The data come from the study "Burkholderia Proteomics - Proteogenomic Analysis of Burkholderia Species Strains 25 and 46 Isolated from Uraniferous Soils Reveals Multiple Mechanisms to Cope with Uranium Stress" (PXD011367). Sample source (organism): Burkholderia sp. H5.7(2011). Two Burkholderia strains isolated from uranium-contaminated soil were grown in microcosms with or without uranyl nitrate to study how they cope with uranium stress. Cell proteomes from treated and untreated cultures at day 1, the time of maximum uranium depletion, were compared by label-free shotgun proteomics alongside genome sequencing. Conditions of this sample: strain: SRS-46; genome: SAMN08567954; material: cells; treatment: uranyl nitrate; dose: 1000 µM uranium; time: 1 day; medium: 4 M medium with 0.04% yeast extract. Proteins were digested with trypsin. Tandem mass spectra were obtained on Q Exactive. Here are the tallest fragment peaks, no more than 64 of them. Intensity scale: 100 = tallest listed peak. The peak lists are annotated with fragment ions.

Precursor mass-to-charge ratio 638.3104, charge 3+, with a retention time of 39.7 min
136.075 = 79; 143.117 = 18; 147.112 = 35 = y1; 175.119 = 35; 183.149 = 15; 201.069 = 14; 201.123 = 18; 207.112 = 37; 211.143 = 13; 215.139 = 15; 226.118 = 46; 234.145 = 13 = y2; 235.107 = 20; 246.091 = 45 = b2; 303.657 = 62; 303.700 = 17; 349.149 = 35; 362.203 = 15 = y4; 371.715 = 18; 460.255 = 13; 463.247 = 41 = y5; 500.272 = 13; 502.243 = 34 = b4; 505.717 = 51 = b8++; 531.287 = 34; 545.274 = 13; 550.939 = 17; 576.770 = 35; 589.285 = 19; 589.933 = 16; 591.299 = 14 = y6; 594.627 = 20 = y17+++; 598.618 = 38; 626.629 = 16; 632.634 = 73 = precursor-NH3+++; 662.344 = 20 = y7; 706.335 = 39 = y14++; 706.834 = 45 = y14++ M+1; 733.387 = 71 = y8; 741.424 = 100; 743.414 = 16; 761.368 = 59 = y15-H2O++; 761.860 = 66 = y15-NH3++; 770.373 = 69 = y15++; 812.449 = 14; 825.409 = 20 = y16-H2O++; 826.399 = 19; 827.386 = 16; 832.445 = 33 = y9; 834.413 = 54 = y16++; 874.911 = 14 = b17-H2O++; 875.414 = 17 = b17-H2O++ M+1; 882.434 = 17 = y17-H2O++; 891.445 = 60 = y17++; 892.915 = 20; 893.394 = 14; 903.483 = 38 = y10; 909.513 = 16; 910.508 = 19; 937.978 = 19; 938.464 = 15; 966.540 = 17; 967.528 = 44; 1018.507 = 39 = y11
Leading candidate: MNKQELIDAVAAQTGASK with a calcium ion in place of two protons (+37.947 Da); the site is not settled
Assignment confidence: fairly confident, 90%
Also possible: none
Protein: Bacterial DNA-binding family protein (hupB, A0A081V8L5); Protein positions: 1-18; Neutral mass: 1911.909 Da